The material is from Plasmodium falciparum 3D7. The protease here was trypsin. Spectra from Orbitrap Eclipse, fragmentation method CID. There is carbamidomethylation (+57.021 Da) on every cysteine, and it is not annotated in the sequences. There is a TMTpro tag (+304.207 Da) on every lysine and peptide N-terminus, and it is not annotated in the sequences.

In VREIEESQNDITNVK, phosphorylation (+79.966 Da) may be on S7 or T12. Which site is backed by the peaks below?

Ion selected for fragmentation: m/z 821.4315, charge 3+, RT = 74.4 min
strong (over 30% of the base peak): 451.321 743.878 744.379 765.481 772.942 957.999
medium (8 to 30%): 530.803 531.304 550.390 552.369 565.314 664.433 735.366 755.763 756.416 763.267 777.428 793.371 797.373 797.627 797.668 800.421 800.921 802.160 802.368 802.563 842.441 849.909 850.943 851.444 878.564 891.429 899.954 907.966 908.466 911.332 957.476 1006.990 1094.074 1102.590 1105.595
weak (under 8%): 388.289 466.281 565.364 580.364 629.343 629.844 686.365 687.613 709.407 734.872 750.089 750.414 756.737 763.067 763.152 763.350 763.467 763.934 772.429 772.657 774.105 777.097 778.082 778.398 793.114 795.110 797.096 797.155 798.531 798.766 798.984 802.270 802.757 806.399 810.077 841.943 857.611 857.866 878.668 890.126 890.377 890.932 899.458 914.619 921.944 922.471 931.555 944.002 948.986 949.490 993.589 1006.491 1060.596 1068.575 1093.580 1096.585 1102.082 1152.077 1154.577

Site: S7. Peptide: VREIEES[Phospho]QNDITNVK. y4 at 765.481, y5 at 878.564 and y6 at 993.589 will fit S7 but will not fit T12.

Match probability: 0.99
Assigned peaks: 451.321: y1, 466.281: b5^2, 530.803: b6^2, 531.304: b6^2+i, 550.390: y2, 565.314: b7-H3PO4^2, 629.343: b8-H3PO4^2, 629.844: b8-H3PO4^2+i, 664.433: y3, 686.365: b9-H3PO4^2, 743.878: b10-H3PO4^2, 744.379: b10-H3PO4^2+i, 765.481: y4, 800.421: b11-H3PO4^2, 800.921: b11-H3PO4^2+i, 850.943: b12-H3PO4^2, 851.444: b12-H3PO4^2+i, 878.564: y5, 890.932: b12-H2O^2, 891.429: b12-H2O^2+i, 907.966: b13-H3PO4^2, 931.555: b5, 993.589: y6, 1006.491: b14^2, 1060.596: b6